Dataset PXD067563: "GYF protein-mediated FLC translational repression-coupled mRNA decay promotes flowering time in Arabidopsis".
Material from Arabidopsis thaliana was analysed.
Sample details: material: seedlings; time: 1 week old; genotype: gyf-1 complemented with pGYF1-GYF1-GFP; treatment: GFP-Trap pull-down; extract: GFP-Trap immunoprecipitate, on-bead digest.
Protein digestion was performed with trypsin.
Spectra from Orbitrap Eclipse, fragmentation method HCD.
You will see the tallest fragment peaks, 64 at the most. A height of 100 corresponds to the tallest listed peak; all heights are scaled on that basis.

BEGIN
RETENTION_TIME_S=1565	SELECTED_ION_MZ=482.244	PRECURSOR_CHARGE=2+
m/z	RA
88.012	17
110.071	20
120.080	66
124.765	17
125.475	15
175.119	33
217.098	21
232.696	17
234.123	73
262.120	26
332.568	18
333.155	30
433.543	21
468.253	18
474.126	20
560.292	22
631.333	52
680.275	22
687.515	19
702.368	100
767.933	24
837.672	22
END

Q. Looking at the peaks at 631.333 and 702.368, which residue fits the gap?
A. The separation is 71.035, consistent with alanine (A) at residue mass 71.037.

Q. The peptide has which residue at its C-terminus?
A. Arginine, symbol R.

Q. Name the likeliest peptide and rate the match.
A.
* NFAAFTHR	high, 99%

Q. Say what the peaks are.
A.
ion	m/z
y1	175.119
y4	560.292
y5	631.333
y6	702.368
b2	262.120
b3	333.155
a2	234.123
immonium H	110.071
immonium F	120.080

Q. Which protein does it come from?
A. Soluble inorganic pyrophosphatase 2 (PPA2, P21216), residues 28 to 35.

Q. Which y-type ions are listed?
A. y1, y4, y5 and y6.